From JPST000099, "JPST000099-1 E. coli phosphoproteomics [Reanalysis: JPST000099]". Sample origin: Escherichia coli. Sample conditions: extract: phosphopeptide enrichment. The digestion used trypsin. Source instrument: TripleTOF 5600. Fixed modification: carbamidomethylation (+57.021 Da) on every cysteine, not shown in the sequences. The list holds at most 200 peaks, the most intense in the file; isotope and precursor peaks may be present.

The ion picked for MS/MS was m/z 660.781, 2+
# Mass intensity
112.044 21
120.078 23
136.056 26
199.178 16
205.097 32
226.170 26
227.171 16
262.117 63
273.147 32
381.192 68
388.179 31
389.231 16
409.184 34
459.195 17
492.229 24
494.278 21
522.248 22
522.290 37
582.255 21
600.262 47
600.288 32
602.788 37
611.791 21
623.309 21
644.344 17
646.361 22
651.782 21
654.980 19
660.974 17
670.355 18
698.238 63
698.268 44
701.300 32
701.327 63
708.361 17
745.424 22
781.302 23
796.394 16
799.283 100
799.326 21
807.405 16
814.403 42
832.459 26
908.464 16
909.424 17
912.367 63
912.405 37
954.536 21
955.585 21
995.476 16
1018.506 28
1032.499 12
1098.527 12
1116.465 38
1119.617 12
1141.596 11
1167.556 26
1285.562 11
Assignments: 698.238 (y6), 799.283 (y7), 912.367 (y8), 1116.465 (y10), 205.097 (b2), 262.117 (b3), 409.184 (b4), 623.309 (b6), 388.179 (y4-H3PO4), 600.262 (y6-H3PO4), 701.300 (y7-H3PO4), 814.403 (y8-H3PO4), 381.192 (a4), 611.791 (precursor-H3PO4++), 651.782 (precursor-H2O++), 120.078 (Imm-F)
Leading candidate: GFGFITPDDGS(ph)K
Match confidence: 0.99
Calculated monoisotopic mass: 1319.5435 Da
Matched intensity: 43%
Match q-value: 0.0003